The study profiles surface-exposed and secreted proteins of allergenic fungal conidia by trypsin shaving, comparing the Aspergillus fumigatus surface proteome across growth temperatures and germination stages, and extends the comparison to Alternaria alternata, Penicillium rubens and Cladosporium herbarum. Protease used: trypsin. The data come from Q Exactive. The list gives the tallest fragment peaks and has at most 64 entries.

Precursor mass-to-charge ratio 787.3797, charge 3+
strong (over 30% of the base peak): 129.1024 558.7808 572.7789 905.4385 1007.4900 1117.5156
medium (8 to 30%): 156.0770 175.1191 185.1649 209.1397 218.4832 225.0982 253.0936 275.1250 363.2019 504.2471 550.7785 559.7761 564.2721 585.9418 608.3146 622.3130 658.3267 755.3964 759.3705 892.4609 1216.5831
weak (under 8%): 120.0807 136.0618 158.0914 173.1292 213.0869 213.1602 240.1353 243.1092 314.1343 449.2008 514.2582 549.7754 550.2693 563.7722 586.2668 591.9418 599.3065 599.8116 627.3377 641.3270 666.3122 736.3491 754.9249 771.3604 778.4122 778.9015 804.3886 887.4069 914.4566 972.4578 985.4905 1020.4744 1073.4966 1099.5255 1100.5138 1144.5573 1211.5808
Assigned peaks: 158.0914 = y1-NH3; 175.1191 = y1; 185.1649 = a2; 213.0869 = internal PD; 213.1602 = b2; 225.0982 = internal HD-CO; 253.0936 = internal HD; 314.1343 = internal PDT; 504.2471 = b8^2; 514.2582 = internal VERE; 563.7722 = b9-H2O^2; 564.2721 = b9-NH3^2; 572.7789 = b9^2; 622.3130 = b10^2; 641.3270 = y5; 755.3964 = b6; 804.3886 = y6; 892.4609 = b7; 905.4385 = y7; 1007.4900 = b8; 1020.4744 = y8; 1117.5156 = y9; 1144.5573 = b9; 1216.5831 = y10
Top candidate: IVEREQHDHVPDTYTTTYR
Probability correct: 0.99
Modifications: none; Elemental formula: C102H154N30O35; Calculated mass: 2359.1193 Da; Mass error: -0.9 ppm; Intensity explained: 56%; Cleavages seen: 11 of 18; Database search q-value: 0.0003; Protein match: Opsin-1 (AA0117_g12517, A0A177E306); Neutral mass: 2359.117 Da; Order not shown by the fragments: I1-V2, E3-Q6, T15-Y18